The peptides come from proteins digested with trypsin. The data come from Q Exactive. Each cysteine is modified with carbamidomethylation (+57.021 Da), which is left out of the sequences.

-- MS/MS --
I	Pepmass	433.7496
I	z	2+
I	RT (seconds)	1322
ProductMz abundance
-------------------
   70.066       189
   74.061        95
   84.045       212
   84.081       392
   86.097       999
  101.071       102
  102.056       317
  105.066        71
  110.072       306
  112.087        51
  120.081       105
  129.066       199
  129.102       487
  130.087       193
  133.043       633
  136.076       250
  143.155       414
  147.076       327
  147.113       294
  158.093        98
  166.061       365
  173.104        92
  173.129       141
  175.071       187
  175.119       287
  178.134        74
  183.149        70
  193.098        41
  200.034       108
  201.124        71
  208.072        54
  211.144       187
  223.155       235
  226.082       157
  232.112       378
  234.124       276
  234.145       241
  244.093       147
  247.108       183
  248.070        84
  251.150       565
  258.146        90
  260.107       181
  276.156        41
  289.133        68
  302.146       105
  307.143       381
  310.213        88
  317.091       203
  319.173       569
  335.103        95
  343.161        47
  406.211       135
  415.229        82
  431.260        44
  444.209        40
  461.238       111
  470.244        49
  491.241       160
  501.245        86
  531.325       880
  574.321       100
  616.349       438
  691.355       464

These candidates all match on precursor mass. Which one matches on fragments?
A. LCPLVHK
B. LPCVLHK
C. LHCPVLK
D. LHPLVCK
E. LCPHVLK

Option D, LHPLVCK. How many b and y ions match? 1 for A, 3 for B, 3 for C, 5 for D and 1 for E.

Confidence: probable, 95%
Labelled peaks:
147.113 → y1
307.143 → y2
406.211 → y3
616.349 → y5
251.150 → b2
129.102 → y1-H2O
130.087 → y1-NH3
289.133 → y2-H2O
223.155 → a2
310.213 → internal PLV
470.244 → internal PLVC
70.066 → immonium P
84.081 → immonium K-NH3
86.097 → immonium L/I
110.072 → immonium H
133.043 → immonium C(cam)
Likely also present: SSCVLGSR [z=2] - b2 175.071, y1 175.119, y3 319.173, b3 335.103, y5 531.325, y6 691.355